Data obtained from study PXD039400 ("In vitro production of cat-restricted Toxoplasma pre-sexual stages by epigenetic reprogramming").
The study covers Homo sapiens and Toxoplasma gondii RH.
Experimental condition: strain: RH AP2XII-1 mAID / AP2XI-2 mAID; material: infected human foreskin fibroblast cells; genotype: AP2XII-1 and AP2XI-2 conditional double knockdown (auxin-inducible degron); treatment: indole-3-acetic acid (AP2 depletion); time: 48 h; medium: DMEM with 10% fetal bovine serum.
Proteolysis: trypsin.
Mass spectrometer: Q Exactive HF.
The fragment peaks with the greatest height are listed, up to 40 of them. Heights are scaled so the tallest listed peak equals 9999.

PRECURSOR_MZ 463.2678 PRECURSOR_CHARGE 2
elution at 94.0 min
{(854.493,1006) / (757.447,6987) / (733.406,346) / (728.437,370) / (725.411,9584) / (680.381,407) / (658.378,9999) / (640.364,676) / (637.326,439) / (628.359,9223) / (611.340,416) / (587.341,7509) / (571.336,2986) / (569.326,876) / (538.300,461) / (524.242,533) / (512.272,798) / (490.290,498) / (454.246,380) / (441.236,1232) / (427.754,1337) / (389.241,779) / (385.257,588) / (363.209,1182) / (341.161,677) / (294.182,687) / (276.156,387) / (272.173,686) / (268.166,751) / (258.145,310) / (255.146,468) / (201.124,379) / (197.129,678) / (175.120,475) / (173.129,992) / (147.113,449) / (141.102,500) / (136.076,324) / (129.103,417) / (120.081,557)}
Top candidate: TVPGWLPR
Confidence in the match: 99%
Theoretical neutral mass: 924.5181 Da
Cleavages seen: 6 of 7
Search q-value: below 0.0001
From protein: RNA recognition motif-containing protein (BN1205_044210, B9Q072)
Taxon: Toxoplasma gondii
Measured neutral mass: 924.521 Da
Ion assignments:
  173.129 a2
  175.120 y1
  197.129 int VP
  201.124 b2
  255.146 y2-NH3
  272.173 y2
  341.161 int PGW
  363.209 y6++
  385.257 y3
  454.246 int PGWL
  571.336 y4
  628.359 y5
  725.411 y6
  733.406 b7-H2O